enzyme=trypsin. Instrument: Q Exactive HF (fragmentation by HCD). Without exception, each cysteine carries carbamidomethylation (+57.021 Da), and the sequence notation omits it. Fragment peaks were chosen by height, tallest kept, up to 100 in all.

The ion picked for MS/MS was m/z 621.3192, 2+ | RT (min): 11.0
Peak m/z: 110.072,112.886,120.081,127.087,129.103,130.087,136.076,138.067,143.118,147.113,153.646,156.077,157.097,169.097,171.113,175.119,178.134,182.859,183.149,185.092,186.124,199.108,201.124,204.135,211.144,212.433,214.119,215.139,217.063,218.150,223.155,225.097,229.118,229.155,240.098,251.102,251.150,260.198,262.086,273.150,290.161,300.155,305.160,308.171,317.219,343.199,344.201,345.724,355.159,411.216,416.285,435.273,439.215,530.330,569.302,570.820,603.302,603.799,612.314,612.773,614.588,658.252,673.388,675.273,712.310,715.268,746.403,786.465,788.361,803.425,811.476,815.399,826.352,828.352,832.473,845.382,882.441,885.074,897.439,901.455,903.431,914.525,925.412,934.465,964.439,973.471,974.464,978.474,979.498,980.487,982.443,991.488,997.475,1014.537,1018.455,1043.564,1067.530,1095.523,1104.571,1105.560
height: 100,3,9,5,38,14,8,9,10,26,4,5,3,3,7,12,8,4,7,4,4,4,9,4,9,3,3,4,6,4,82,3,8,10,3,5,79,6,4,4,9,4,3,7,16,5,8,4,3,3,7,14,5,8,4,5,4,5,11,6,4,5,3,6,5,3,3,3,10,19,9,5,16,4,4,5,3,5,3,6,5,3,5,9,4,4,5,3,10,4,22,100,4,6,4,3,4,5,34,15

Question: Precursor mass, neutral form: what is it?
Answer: Neutral mass: 1240.624 Da; formula: (m/z − 1.00728) × 2.

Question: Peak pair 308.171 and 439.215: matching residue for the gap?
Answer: The spacing of 131.044 matches methionine (M), whose residue mass is 131.040.

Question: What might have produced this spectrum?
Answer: HLGMGSENVGIK
How sure: 99%

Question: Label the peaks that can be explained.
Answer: immonium H 110.07, y1-H2O 129.10, y1-NH3 130.09, internal-LG-CO 143.12, y1 147.11, internal-VG 157.10, internal-LG 171.11, internal-NV-CO 186.12, internal-NV 214.12, a2 223.16, b2 251.15, y2 260.20, b3-H2O 290.16, b3 308.17, y3 317.22, a4 411.22, y4 416.29, b4 439.22, y5 530.33, precursor-H2O++ 612.31, b7 712.31, y7 746.40, y8 803.43, b8 826.35, b9 925.41, y9 934.47, b10-H2O 964.44, y10-H2O 973.47, y10-NH3 974.46, b10 982.44, y10 991.49, a11 1067.53, b11 1095.52, y11 1104.57

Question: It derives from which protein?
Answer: Glutathione reductase (GLR1, P41921), residues 298 to 309.